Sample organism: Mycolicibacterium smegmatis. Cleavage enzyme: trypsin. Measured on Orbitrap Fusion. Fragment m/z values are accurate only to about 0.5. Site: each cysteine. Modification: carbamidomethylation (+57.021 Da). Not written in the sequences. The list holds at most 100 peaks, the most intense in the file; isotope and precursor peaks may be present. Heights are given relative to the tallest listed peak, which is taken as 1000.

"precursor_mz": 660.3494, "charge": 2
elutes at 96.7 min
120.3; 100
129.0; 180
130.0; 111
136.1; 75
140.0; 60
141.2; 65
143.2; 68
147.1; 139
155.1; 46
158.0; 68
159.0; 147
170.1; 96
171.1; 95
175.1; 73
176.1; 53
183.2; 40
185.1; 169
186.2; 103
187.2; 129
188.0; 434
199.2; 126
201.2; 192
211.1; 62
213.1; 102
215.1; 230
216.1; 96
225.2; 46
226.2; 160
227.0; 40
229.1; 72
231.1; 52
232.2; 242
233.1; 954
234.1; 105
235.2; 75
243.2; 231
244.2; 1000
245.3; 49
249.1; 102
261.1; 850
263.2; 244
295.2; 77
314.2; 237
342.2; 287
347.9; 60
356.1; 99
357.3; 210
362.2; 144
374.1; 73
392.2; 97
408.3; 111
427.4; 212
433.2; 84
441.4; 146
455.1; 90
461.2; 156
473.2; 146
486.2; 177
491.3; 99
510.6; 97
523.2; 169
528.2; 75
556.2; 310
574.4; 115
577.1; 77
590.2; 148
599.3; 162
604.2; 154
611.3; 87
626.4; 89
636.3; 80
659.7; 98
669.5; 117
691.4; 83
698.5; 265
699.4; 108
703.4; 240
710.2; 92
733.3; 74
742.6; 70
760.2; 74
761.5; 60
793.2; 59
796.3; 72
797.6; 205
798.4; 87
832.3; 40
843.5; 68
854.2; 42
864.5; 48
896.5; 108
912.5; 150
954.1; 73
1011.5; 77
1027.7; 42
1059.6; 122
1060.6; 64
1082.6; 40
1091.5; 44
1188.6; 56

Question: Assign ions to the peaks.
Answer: y1-H2O (129.0), y1 (147.1), y2-H2O (226.2), a2 (233.1), b2-H2O (243.2), y2 (244.2), b2 (261.1), y3 (357.3), b3 (408.3), y4 (486.2), b4 (523.2), y5 (599.3), b5-H2O (604.2), y6 (698.5), y6 isotope (699.4), y7 (797.6), y7 isotope (798.4), y8 (912.5), y9 (1059.6), y9 isotope (1060.6), y10 (1188.6)

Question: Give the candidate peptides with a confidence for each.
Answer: MEFDVVIEIPK - secure

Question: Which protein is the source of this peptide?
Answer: Inorganic pyrophosphatase (ppa, A0R597), residues 1 to 11.

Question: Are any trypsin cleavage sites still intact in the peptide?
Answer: There are none.

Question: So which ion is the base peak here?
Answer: Peak at m/z 244.2, assigned y2: the last 2 residues (PK), charge 1+.

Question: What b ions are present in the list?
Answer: b2, b3 and b4.